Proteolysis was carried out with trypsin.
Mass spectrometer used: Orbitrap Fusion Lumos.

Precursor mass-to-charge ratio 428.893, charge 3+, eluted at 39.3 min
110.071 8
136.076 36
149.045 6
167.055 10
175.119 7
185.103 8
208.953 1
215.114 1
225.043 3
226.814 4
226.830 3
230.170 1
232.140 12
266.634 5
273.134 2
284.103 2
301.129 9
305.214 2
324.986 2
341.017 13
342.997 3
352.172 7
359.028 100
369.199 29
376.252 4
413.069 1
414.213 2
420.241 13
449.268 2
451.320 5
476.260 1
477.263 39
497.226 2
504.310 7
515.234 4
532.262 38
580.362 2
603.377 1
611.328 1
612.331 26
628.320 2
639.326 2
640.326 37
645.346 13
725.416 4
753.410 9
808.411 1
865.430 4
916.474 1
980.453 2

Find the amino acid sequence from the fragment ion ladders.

The 3+ precursor at m/z 428.893 corresponds to a neutral mass of 1283.657 Da.

y ions, from the C-terminus, starting at water plus a proton (19.018):
y1 175.119: +156.101 = R
y2 232.140: +57.021 = G
y3 369.199: +137.059 = H
y4 532.262: +163.063 = Y
y5 645.346: +113.084 = L/I
y6 808.411: +163.065 = Y
y7 865.430: +57.019 = G
Subtract the last y ion from the whole peptide (MH+): 419.23 = maybe D, after taking off the terminal +304.21

b ladder (N-terminus first), start = proton (1.007):
b1 420.241: +419.234 = maybe D, after taking off the terminal +304.21
b2 477.263: +57.022 = G
b3 640.326: +163.063 = Y
b4 753.410: +113.084 = L/I
b5 916.474: +163.064 = Y
Going from the last b ion to the whole peptide (MH+ minus water): 350.18 = unidentified residues

These steps get as far as {419.234}GYLYHGR, leaving the gaps open. L = Leu or Ile.

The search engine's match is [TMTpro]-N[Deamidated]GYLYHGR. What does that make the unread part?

[TMTpro]-N[Deamidated] accounts for the 419.234 gap (calc. 419.234).
Total: 1283.658 Da calculated, 1283.657 Da from the precursor.

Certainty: 99%
Peak labels:
175.12 y(1)
232.14 y(2)
369.20 y(3)
185.10 y(3)^2
532.26 y(4)
266.63 y(4)^2
645.35 y(5)
808.41 y(6)
865.43 y(7)
420.24 b(1)
477.26 b(2)
640.33 b(3)
753.41 b(4)
916.47 b(5)
215.11 y(2)-NH3
352.17 y(3)-NH3
515.23 y(4)-NH3
628.32 y(5)-NH3
449.27 a(2)
612.33 a(3)
725.42 a(4)
273.13 int YH-CO
301.13 int YH
414.21 int LYH
110.07 immonium H
136.08 immonium Y
305.21 intact tag